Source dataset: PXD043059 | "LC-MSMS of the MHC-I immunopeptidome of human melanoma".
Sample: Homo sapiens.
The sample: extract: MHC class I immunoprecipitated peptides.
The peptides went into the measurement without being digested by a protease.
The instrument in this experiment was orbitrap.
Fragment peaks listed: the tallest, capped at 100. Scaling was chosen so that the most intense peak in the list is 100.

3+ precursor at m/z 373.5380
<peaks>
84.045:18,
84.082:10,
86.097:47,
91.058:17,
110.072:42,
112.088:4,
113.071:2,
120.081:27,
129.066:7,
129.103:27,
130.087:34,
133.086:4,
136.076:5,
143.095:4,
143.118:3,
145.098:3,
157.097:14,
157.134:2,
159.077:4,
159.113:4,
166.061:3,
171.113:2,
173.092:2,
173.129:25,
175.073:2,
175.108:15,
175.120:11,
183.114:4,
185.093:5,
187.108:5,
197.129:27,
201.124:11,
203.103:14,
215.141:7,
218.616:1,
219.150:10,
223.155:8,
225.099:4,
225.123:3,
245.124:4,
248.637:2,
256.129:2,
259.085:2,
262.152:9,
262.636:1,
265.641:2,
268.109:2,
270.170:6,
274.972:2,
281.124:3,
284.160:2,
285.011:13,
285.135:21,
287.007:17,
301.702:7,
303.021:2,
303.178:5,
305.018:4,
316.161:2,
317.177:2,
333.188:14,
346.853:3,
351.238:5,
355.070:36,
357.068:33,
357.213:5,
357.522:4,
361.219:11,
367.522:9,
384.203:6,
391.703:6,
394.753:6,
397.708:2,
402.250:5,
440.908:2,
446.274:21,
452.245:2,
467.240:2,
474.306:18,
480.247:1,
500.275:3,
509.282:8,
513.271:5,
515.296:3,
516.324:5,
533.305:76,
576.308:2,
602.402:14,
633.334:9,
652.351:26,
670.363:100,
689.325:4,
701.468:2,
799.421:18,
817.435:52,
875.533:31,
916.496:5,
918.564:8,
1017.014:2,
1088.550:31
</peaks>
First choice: TTVFHSLASR (99%)
Modified residues: none
Elemental formula: C49H79N15O15
Calculated mass: 1117.5880 Da
Precursor error: +3.7 ppm
Share of listed intensity explained: 51%
Bond coverage: 9 of 9
Protein: Fatty acid synthase (FASN, P49327)
Species: Homo sapiens
Order taken from the database: none
What each peak is:
immonium L/I 86.097
immonium H 110.072
immonium R-17 112.088
immonium F 120.081
int AS 159.077
int TV-28 173.129
a2 175.108
y1 175.120
int TV-18 183.114
b2-18 185.093
int TV 201.124
b2 203.103
int HS 225.099
y2-17 245.124
y2 262.152
b3-18 284.160
int FH 285.135
y3-17 316.161
y3 333.188
int VFH 384.203
y4 446.274
y9-18^2 500.275
y9^2 509.282
y5-18 515.296
y5 533.305
y6-18 652.351
y6 670.363
y7-18 799.421
y7 817.435
y8 916.496
Apparently also in the isolation window: EISSVKLVSR/3 at m/z 373.22, with y3 361.219, y4 474.306, y5 602.402, y6 701.468, y8 875.533